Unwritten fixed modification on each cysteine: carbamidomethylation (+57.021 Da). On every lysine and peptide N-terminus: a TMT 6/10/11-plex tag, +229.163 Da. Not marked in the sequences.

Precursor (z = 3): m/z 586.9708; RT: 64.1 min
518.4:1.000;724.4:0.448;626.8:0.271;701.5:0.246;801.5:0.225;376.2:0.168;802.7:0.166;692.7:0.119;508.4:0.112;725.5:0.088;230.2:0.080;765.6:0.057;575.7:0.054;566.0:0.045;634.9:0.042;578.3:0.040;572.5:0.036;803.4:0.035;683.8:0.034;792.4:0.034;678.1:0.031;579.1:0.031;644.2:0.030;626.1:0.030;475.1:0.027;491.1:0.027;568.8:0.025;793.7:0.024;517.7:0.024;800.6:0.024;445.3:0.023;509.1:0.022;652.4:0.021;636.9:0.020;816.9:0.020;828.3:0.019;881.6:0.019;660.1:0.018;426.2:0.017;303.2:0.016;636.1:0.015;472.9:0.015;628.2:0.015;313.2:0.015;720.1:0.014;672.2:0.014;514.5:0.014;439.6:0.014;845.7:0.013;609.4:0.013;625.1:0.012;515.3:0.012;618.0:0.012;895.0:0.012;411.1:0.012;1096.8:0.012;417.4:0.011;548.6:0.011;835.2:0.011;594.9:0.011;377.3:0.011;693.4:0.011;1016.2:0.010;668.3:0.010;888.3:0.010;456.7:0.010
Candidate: YDTDFYVLDK plus a sodium ion in place of a proton (+21.982 Da), site not determined
Assignment confidence: fairly confident
Protein: Aspartate--tRNA ligase, cytoplasmic (Dars1, Q922B2); Observed mass: 1757.891 Da
Fragment ions: 518.4 y6²⁺; 724.4 b4; 626.8 y8²⁺; 376.2 y1; 692.7 b9²⁺; 508.4 b2; 377.3 y1 isotope

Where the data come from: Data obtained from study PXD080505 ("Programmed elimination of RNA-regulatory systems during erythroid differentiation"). The study covers Homo sapiens and Mus musculus. The sample: material: sorted blood reticulocytes; method: TMT multiplexed, SPS-MS3 with FAIMS; fraction: BPRP fraction 03. Proteolytic enzyme: trypsin. Fragmentation was carried out by CID. Fragments were measured at unit resolution, so match them within 0.5 m/z.